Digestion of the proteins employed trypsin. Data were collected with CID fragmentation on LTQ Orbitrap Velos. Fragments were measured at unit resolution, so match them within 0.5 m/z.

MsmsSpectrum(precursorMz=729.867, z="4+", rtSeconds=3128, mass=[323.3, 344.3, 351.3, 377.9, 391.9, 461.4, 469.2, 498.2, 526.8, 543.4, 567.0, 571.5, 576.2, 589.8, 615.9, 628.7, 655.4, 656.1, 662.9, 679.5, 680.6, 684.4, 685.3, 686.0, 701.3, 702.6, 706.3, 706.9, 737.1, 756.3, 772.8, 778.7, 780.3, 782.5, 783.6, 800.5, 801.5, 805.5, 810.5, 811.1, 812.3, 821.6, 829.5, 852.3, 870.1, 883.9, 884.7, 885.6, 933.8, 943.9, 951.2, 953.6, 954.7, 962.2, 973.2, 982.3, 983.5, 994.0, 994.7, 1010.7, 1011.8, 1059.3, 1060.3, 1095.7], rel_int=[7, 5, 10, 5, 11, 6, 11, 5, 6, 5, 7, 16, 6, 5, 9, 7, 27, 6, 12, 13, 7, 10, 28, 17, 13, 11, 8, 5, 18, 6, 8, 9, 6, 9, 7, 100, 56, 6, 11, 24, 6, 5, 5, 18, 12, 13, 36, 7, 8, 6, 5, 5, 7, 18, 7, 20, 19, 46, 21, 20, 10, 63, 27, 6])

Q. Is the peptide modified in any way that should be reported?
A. Yes (oxidation on M14 and carbamidomethylation on C25).

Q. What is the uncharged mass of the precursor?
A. The value is 2915.439 Da, the product of (m/z − 1.00728) and 4.

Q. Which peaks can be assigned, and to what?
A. 800.5 [b8] | 1059.3 [y18^2] | 801.5 [b8 isotope] | 655.4 [y16^3] | 1010.7 [y17^2] | 982.3 [y16^2] | 737.1 [y12^2] | 571.5 [y9^2 or b5] | 883.9 [y14^2] | 679.5 [y11^2] | 810.5 [y13^2] | 782.5 [b8-H2O] | 933.8 [y15^2] | 954.7 [b10] | 344.3 [y5^2]

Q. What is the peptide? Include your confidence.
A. SREVVGTAPGPVFM[Oxidation]DSENLVQVRPC[Carbamidomethyl]R
Chance of being right: 99%

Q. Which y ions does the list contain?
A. y5, y11, y12, y13, y14, y15, y16, y17 and y18.